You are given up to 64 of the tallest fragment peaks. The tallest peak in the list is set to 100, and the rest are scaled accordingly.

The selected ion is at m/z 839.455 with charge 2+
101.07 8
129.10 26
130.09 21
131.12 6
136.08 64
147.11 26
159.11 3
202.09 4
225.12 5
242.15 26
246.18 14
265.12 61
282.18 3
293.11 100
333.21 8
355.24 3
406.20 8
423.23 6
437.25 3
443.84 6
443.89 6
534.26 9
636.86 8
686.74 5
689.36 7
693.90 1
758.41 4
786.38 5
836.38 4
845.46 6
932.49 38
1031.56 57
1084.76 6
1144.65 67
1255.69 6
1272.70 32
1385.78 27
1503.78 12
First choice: YELQLVSRPAGMSVK
Match probability: 99%
Modified residues: none
Calculated monoisotopic mass: 1676.8920 Da
Intensity explained: 88%
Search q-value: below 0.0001
Peak identities: 147.11 -> y1 | 246.18 -> y2 | 333.21 -> y3 | 689.36 -> y7 | 845.46 -> y8 | 932.49 -> y9 | 1031.56 -> y10 | 1144.65 -> y11 | 1272.70 -> y12 | 636.86 -> y12++ | 1385.78 -> y13 | 293.11 -> b2 | 406.20 -> b3 | 534.26 -> b4 | 129.10 -> y1-H2O | 130.09 -> y1-NH3 | 1255.69 -> y12-NH3 | 265.12 -> a2 | 242.15 -> internal LQ | 101.07 -> Imm-Q | 136.08 -> Imm-Y

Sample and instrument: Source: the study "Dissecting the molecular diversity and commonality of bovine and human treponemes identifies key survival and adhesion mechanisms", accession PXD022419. Digest: trypsin. Mass spectrometer: Q Exactive.